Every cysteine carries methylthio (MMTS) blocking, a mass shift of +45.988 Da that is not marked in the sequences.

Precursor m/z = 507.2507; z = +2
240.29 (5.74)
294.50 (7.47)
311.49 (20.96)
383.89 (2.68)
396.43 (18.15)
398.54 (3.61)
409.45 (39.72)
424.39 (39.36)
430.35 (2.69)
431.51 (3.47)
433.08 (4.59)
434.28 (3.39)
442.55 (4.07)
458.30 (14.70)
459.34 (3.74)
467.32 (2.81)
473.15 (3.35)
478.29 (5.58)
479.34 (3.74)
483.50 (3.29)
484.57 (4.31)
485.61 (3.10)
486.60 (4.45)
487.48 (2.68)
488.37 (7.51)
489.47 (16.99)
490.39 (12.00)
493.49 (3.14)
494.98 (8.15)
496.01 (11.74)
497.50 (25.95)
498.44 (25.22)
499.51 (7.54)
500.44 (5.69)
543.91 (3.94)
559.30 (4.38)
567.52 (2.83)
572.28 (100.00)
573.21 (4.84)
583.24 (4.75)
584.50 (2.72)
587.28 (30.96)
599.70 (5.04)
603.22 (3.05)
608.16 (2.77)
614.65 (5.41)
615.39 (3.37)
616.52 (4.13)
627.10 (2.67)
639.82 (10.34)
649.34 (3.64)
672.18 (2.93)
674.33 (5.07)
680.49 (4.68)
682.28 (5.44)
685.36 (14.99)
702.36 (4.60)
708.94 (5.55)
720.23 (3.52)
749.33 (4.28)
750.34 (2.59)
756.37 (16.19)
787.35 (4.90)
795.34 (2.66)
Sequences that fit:
1. EQALYDFK (confidence 99%)
Modifications: none
Error: +0.3 ppm
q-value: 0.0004
Species: Bemisia tabaci
Neutral mass: 1012.487 Da
Peak assignments: 572.28 y4, 685.36 y5, 756.37 y6, 720.23 b6, 587.28 b5-18, 702.36 b6-18, 573.21 y4 13C

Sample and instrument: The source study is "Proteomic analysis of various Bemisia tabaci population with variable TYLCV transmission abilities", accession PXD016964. The specimen is from Bemisia tabaci. Experimental condition: material: whole adult insects; medium: cotton seedlings. The protein sample was treated with trypsin for digestion. What were the spectra measured on? LTQ Orbitrap Velos. The fragment scans are low resolution (about ±0.5 m/z).